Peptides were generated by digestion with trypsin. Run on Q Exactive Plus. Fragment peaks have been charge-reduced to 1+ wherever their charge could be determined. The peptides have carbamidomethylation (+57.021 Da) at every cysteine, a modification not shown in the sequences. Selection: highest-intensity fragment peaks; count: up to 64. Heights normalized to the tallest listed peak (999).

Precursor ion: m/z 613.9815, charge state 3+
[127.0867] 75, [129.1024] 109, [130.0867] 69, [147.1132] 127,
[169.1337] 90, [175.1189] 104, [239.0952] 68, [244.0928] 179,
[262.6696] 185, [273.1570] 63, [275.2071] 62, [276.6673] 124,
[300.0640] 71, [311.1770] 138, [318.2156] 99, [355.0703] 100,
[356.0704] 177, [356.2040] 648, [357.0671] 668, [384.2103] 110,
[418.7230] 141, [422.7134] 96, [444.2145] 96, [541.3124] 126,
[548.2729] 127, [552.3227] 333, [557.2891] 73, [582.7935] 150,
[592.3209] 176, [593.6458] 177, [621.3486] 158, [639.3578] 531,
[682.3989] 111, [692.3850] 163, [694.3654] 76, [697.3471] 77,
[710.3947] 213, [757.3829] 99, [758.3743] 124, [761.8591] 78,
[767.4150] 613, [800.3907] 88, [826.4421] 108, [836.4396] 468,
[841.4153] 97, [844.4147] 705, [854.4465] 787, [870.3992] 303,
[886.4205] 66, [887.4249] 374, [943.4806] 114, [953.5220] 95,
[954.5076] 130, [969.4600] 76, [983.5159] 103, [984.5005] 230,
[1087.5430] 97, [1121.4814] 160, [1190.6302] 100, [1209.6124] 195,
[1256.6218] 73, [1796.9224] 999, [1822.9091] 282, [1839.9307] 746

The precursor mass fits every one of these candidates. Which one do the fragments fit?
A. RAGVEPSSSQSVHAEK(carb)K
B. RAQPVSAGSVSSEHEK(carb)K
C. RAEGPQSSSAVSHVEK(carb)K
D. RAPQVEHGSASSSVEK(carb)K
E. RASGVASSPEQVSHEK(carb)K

B
Matches (b and y ions) = 4 for A, 17 for B, 4 for C, 7 for D and 5 for E.

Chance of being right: 85%
Peak labels:
147.1132	y(1) +K
318.2156	y(2) +K(carb)
800.3907	y(6)
887.4249	y(7) +S
444.2145	y(7)++
356.2040	b(3) +RAQ
552.3227	b(5) +PV
276.6673	b(5)++
639.3578	b(6) +S
710.3947	b(7) +A
767.4150	b(8) +G
384.2103	b(8)++
854.4465	b(9) +S
953.5220	b(10) +V
1256.6218	b(13) +SSE
697.3471	b(14)++ +H
761.8591	b(15)++ +E
129.1024	y(1)-H2O
130.0867	y(1)-NH3
870.3992	y(7)-NH3
969.4600	y(8)-NH3
621.3486	b(6)-H2O
311.1770	b(6)-H2O++
692.3850	b(7)-H2O
836.4396	b(9)-H2O
418.7230	b(9)-H2O++
682.3989	a(7)
1839.9307	p